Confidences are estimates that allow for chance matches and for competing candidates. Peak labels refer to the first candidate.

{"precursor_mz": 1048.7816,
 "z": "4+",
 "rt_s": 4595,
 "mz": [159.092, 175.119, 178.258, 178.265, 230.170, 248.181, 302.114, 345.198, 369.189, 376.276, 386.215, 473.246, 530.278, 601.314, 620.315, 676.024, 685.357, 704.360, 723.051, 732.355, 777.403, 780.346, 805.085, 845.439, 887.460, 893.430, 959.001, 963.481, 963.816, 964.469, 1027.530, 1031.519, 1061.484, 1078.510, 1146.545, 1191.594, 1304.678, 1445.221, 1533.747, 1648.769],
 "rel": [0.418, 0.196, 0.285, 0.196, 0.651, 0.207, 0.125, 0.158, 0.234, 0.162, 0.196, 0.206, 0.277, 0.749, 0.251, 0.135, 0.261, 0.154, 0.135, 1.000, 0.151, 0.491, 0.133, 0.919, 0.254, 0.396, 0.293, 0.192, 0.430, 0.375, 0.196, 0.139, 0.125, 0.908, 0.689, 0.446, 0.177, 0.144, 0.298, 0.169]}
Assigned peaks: 159.092: immonium W, 175.119: y1, 230.170: intact tag, 302.114: int WD, 345.198: b1, 369.189: y3-NH3, 386.215: y3, 473.246: y4, 530.278: b3, 601.314: b4, 620.315: y5, 685.357: b14³⁺, 704.360: a5, 723.051: b15³⁺, 732.355: b5, 777.403: b16³⁺, 780.346: y6, 845.439: b6, 893.430: y7, 959.001: b13²⁺, 963.481: b22³⁺, 963.816: b22³⁺+i, 964.469: y8, 1027.530: b14²⁺, 1031.519: b7, 1061.484: y9-NH3, 1078.510: y9, 1146.545: b8, 1191.594: y10, 1304.678: y11, 1533.747: y14, 1648.769: y15
Proposed peptide: [TMT6plex]-DGQAMLWDLNEGK[TMT6plex]HLYTLDGGDIINALC[Carbamidomethyl]FSPNR
Confidence: secure
Runners-up: none close
PTMs: a TMT 6/10/11-plex tag on the N-terminus, a TMT 6/10/11-plex tag on K13 and carbamidomethylation on C28; Chemical formula: C179[13C]8H289N47[15N]2O56S2; Calculated monoisotopic mass: 4191.0923 Da; Mass error: +1.2 ppm; Matched intensity: 88%

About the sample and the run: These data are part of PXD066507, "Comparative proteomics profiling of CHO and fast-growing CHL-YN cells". Sample source (organism): Cricetulus griseus. Sample details: tmt channels: CHO-K1-IgG cells, CHL-YN-IgG cells, lung tissue (triplicates); fraction: 12. Proteolysis was carried out with trypsin. Tandem mass spectra were obtained on Orbitrap Fusion Lumos by means of HCD fragmentation.